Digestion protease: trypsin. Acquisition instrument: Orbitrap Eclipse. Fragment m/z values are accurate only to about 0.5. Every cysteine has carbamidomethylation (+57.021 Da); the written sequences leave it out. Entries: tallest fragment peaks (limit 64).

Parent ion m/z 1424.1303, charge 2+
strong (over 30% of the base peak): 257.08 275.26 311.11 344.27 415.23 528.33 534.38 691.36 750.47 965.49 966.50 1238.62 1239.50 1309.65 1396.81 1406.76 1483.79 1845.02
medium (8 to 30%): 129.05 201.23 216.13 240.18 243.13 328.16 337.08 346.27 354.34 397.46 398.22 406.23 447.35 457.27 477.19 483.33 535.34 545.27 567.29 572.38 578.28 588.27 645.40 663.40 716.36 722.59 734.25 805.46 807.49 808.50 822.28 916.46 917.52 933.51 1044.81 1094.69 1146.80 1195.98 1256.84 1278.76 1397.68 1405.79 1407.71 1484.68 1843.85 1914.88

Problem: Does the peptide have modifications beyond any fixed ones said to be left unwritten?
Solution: No, none.

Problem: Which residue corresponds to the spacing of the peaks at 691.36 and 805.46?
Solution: The observed gap, 114.10, agrees with the residue mass of asparagine (N), 114.04.

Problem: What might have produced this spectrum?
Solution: ISQQAYNQAGSTDSSAGSEGTGSESGDKK
Confidence in the match: firm

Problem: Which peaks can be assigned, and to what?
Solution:
- 201.23: b2
- 275.26: y2
- 447.35: y4
- 457.27: b4
- 528.33: b5
- 534.38: y5
- 535.34: y5 13C
- 645.40: y6-H2O
- 663.40: y6
- 691.36: b6
- 750.47: y7
- 805.46: b7
- 807.49: y8
- 916.46: b8-NH3
- 933.51: b8
- 965.49: y10
- 1094.69: y11
- 1195.98: y25++
- 1238.62: y13
- 1239.50: y13 13C
- 1309.65: y14
- 1396.81: y15
- 1397.68: y15 13C
- 1483.79: y16
- 1484.68: y16 13C
- 1843.85: y20
- 1845.02: y20 13C
- 1914.88: y21

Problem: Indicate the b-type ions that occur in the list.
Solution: b2, b4, b5, b6, b7 and b8.